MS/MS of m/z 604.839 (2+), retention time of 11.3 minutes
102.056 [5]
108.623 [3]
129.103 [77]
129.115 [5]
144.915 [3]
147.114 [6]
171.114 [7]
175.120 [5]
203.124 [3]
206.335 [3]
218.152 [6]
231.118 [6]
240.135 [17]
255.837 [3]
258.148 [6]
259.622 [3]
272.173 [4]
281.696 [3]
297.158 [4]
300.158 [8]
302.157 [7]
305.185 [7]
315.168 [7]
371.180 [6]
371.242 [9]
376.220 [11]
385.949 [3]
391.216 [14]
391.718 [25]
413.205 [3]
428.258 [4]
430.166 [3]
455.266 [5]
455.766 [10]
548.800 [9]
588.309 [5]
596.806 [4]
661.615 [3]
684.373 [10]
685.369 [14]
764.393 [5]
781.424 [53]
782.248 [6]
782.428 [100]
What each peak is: 102.056 (imm E), 129.115 (imm R), 171.114 (b2), 175.120 (y1), 272.173 (y2), 297.158 (int GEK-H2O), 300.158 (b3), 315.168 (int GEK), 371.242 (y3), 391.216 (y7²⁺), 413.205 (int PTDV), 428.258 (b4), 455.266 (y8²⁺), 684.373 (y6), 764.393 (y7-NH3), 781.424 (y7)
Sequences that fit:
#1 IGEKPPTDVPR 99%
Modified residues: none | Formula: C53H89N15O17 | Monoisotopic mass: 1207.6561 Da | Matched intensity: 30% | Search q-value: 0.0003 | Neutral mass: 1207.663 Da

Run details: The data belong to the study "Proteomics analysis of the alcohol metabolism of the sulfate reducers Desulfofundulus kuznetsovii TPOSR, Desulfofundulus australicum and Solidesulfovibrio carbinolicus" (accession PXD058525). Sample details: material: cells; genotype: wild type; treatment: electron donor: ethanol; dose: 20 mM; medium: sulfate basal medium with cobalt and vitamin B12; time: mid-exponential phase. Proteins were subjected to digestion with trypsin. Mass spectrometer Orbitrap Exploris 480, fragmentation HCD.